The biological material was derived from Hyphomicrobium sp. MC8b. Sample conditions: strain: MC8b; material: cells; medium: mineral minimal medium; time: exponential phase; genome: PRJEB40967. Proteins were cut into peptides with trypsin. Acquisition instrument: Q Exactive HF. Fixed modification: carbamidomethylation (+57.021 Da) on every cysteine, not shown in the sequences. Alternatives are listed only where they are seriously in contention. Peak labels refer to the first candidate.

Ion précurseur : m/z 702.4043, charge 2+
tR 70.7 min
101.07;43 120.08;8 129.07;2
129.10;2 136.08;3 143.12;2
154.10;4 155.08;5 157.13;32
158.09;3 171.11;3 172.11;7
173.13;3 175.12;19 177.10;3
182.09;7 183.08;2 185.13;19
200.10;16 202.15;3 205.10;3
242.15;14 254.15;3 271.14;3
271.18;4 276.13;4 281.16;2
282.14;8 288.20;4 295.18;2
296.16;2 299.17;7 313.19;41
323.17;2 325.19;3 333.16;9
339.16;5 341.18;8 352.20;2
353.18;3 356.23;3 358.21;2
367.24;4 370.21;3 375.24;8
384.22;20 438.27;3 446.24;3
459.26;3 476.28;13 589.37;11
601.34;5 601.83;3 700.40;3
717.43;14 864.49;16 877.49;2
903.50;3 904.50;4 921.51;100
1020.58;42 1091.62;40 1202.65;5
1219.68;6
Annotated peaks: 175.12 y1 +R | 288.20 y2 +I | 375.24 y3 +S | 476.28 y4 +T | 589.37 y5 +I | 717.43 y6 +Q | 864.49 y7 +F | 921.51 y8 +G | 1020.58 y9 +V | 1091.62 y10 +A | 1219.68 y11 +Q | 185.13 b2 +AL | 313.19 b3 +Q | 384.22 b4 +A | 158.09 y1-NH3 | 271.18 y2-NH3 | 358.21 y3-NH3 | 459.26 y4-NH3 | 700.40 y6-NH3 | 903.50 y8-H2O | 904.50 y8-NH3 | 1202.65 y11-NH3 | 601.34 y11-H2O^2 | 601.83 y11-NH3^2 | 295.18 b3-H2O | 296.16 b3-NH3 | 157.13 a2 | 356.23 a4 | 143.12 int(AV-CO) | 171.11 int(AV) | 172.11 int(QA-CO) | 177.10 int(GF-CO) | 200.10 int(QA) | 205.10 int(GF) | 242.15 int(LQ) | 276.13 int(FQ) | 299.17 int(QAV) | 333.16 int(GFQ) | 446.24 int(GFQI) | 101.07 immonium Q | 120.08 immonium F
Matches: {"ALQAVGFQITSIR": "99%"}
Modifications: none; Monoisotopic mass: 1402.7932 Da; Precursor error: +0.6 ppm; Share of listed intensity explained: 87%; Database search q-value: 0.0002; Precursor neutral mass: 1402.794 Da